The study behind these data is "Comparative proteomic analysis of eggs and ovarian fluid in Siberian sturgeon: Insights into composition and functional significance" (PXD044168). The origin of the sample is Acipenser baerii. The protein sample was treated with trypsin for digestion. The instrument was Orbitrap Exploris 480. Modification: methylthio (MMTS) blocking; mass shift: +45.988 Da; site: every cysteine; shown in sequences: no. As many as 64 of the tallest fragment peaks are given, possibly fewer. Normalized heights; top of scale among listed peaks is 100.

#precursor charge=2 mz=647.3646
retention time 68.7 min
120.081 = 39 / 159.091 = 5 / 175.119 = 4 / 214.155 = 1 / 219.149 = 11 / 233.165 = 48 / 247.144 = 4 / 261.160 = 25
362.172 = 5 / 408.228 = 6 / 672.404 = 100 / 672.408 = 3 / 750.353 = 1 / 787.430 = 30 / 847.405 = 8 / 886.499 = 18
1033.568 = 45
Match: FIFVDPSLTVR (99%)
Mods: none; Elemental formula: C62H96N14O16; Monoisotopic mass: 1292.7129 Da; Precursor mass error: +1.4 ppm; Explained intensity: 95%; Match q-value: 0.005; Measured neutral mass: 1292.715 Da
Ions assigned:
- 672.40: y6
- 233.17: a2
- 1033.57: y9
- 120.08: imm. F
- 787.43: y7
- 261.16: b2
- 886.50: y8
- 219.15: internal-FV-CO
- 408.23: b3
- 362.17: internal-FVD
- 247.14: internal-FV
- 175.12: y1